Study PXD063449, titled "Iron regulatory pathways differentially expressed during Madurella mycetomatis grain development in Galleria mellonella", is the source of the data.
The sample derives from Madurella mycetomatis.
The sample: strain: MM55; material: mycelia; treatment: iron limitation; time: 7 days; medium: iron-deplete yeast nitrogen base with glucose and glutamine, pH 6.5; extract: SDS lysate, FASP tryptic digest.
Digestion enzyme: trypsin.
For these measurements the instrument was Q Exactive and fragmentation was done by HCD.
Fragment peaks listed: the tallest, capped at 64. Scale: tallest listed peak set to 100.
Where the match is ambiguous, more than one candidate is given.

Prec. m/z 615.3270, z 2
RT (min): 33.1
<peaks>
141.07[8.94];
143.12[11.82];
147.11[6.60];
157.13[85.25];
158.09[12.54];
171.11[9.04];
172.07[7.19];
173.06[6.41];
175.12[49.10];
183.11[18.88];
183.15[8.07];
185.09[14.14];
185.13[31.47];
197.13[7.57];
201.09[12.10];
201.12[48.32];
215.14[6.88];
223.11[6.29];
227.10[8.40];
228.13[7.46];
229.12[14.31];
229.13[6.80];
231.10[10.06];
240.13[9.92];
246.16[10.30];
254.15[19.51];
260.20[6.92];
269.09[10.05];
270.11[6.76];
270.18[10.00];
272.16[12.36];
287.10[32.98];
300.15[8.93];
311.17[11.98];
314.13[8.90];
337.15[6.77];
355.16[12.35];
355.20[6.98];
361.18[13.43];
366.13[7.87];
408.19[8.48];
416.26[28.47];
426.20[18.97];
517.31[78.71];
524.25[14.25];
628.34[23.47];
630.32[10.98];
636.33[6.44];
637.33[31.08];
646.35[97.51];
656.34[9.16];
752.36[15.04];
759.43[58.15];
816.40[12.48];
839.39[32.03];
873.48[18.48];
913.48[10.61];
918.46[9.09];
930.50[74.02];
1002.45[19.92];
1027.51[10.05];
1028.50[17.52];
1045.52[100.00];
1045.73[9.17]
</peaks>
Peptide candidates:
#1 ALDGNIETGIAR [0.99]
Modified residues: none
Elemental formula: C51H88N16O19
Calculated mass: 1228.6412 Da
Share of listed intensity explained: 63%
From protein: NAD dependent epimerase/dehydratase (MMYC01_210004, A0A175VSS3)
Residues: 185-196
Residues whose order the peaks leave open: A1-L2, G9-I10
Labelled peaks:
<peaks>
141.07[8.94] = ?;
143.12[11.82] = internal GI-CO;
147.11[6.60] = ?;
157.13[85.25] = a(2);
158.09[12.54] = y(1)-NH3;
171.11[9.04] = internal GI;
172.07[7.19] = internal GN;
173.06[6.41] = internal DG;
175.12[49.10] = y(1);
183.11[18.88] = ?;
183.15[8.07] = ?;
185.09[14.14] = ?;
185.13[31.47] = b(2);
197.13[7.57] = ?;
201.09[12.10] = ?;
201.12[48.32] = ?;
215.14[6.88] = ?;
223.11[6.29] = ?;
227.10[8.40] = ?;
228.13[7.46] = internal NI;
229.12[14.31] = ?;
229.13[6.80] = y(2)-NH3;
231.10[10.06] = internal ET;
240.13[9.92] = ?;
246.16[10.30] = y(2);
254.15[19.51] = ?;
260.20[6.92] = ?;
269.09[10.05] = ?;
270.11[6.76] = ?;
270.18[10.00] = ?;
272.16[12.36] = a(3);
287.10[32.98] = internal DGN;
300.15[8.93] = b(3);
311.17[11.98] = ?;
314.13[8.90] = ?;
337.15[6.77] = ?;
355.16[12.35] = ?;
355.20[6.98] = ?;
361.18[13.43] = ?;
366.13[7.87] = ?;
408.19[8.48] = ?;
416.26[28.47] = y(4);
426.20[18.97] = ?;
517.31[78.71] = y(5);
524.25[14.25] = ?;
628.34[23.47] = y(6)-H2O;
630.32[10.98] = ?;
636.33[6.44] = ?;
637.33[31.08] = ?;
646.35[97.51] = y(6);
656.34[9.16] = ?;
752.36[15.04] = ?;
759.43[58.15] = y(7);
816.40[12.48] = ?;
839.39[32.03] = ?;
873.48[18.48] = y(8);
913.48[10.61] = y(9)-NH3;
918.46[9.09] = ?;
930.50[74.02] = y(9);
1002.45[19.92] = ?;
1027.51[10.05] = y(10)-H2O;
1028.50[17.52] = y(10)-NH3;
1045.52[100.00] = y(10);
1045.73[9.17] = ?
</peaks>
Further peaks fit a co-eluting peptide: EVYSDLYGER, 2+, precursor 615.79. Ions: b(2) 229.12, y(3) 361.18, y(4) 524.25, y(5) 637.33, y(6) 752.36, y(7) 839.39, y(8) 1002.45